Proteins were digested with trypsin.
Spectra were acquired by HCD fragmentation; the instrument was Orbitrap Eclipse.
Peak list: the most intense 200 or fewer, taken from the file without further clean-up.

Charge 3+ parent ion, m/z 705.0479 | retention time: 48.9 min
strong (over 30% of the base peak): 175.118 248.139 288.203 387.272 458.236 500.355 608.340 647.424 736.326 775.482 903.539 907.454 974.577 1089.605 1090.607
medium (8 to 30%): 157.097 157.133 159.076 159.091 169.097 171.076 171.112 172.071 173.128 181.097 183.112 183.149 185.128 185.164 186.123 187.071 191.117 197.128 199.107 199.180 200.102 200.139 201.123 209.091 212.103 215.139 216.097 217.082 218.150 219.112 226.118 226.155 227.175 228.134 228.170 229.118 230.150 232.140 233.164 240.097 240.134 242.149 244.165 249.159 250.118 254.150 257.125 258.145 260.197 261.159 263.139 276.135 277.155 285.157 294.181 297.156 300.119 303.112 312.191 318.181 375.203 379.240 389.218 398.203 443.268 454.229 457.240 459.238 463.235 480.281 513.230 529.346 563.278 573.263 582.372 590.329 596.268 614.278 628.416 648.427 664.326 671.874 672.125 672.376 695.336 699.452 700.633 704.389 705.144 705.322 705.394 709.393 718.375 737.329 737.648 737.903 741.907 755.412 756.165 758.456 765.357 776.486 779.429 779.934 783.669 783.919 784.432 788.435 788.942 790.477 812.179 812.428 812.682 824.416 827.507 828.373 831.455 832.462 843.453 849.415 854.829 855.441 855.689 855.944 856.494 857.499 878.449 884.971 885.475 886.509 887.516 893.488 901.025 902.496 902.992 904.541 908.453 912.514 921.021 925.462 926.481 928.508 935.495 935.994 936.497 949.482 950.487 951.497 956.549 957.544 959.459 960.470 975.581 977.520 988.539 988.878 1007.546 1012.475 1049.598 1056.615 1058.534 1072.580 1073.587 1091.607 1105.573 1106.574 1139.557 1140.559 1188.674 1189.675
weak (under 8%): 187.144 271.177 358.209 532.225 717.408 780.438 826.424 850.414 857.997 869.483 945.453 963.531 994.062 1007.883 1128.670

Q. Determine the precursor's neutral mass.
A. The neutral mass is 2112.122 Da, from (m/z − 1.00728) × 3.

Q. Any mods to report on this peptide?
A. No modification to report.

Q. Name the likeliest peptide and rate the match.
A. PTIPAQTDTVDAQQFLVLR - 0.99

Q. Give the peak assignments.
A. 171.11 = a2, 175.12 = y1, 181.10 = b2-H2O, 199.11 = b2, 271.18 = y2-NH3, 288.20 = y2, 294.18 = b3-H2O, 297.16 = int(PAQ), 312.19 = b3, 387.27 = y3, 389.22 = int(QFL), 398.20 = int(PAQT), 480.28 = b5, 500.36 = y4, 513.23 = int(PAQTD), 590.33 = b6-H2O, 608.34 = b6, 614.28 = int(PAQTDT), 647.42 = y5, 648.43 = y5 isotope, 709.39 = b7, 758.46 = y6-NH3, 775.48 = y6, 776.49 = y6 isotope, 824.42 = b8, 886.51 = y7-NH3, 887.52 = y7-NH3 isotope, 903.54 = y7, 904.54 = y7 isotope, 907.45 = b9-H2O, 908.45 = b9-H2O isotope, 925.46 = b9, 957.54 = y8-NH3, 974.58 = y8, 975.58 = y8 isotope, 1072.58 = y9-NH3, 1073.59 = y9-NH3 isotope, 1089.61 = y9, 1090.61 = y9 isotope, 1091.61 = y9 2nd isotope, 1139.56 = b11, 1140.56 = b11 isotope, 1188.67 = y10, 1189.68 = y10 isotope

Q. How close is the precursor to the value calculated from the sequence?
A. Theoretical m/z = 705.0478, thus error = +0.2 ppm.

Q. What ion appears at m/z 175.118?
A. The m/z 175.118 peak is y1, meaning the last residue (R), charge 1+.

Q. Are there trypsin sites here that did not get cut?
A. There are none.